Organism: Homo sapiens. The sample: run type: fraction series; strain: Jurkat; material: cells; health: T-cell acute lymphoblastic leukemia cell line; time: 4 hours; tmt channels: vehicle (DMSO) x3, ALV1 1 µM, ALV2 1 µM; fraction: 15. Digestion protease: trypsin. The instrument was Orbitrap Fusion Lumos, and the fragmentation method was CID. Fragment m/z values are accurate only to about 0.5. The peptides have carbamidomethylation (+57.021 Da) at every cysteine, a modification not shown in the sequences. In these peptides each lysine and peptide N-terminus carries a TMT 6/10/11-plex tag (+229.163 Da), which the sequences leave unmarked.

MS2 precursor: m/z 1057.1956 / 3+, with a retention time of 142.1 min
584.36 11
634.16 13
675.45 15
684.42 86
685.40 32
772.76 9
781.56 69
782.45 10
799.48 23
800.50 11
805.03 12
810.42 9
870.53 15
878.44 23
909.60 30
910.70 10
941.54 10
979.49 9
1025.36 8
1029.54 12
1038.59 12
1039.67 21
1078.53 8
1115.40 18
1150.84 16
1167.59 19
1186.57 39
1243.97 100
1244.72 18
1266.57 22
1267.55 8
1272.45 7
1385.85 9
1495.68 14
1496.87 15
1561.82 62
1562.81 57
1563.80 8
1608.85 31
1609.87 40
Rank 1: YQMTGVEEVTQIPQEEHAAN[Deamidated]GPELLR, 0.90
Formula: C134[13C]4H218N35[15N]O47S | Bonds covered: 13 of 25 | Protein match: Disintegrin and metalloproteinase domain-containing protein 10 (ADAM10, O14672) | Residues: 185-210 | Observed mass: 3168.565 Da | Stretches of unproven order: Y1-G5, T10-Q11, P13-E16, P22-R26
Fragment annotation:
  1243.97 b20(2+)
  684.42 y6
  781.56 y14(2+)
  1561.82 y14
  1562.81 y14 iso1
  1186.57 b19(2+)
  685.40 y6 iso1
  1608.85 b12
  909.60 b6
  799.48 y7
  1266.57 b9
  1167.59 b8
  1115.40 b17(2+)
  1150.84 b18(2+)
  870.53 y8
  1496.87 b11 iso1
  1495.68 b11
  805.03 b12(2+)
  1038.59 b7
  584.36 b8(2+)
  800.50 y7 iso1
  941.54 y9
  910.70 b6 iso1
  810.42 b5
  1267.55 b9 iso1
  1078.53 y10
  1272.45 b21(2+)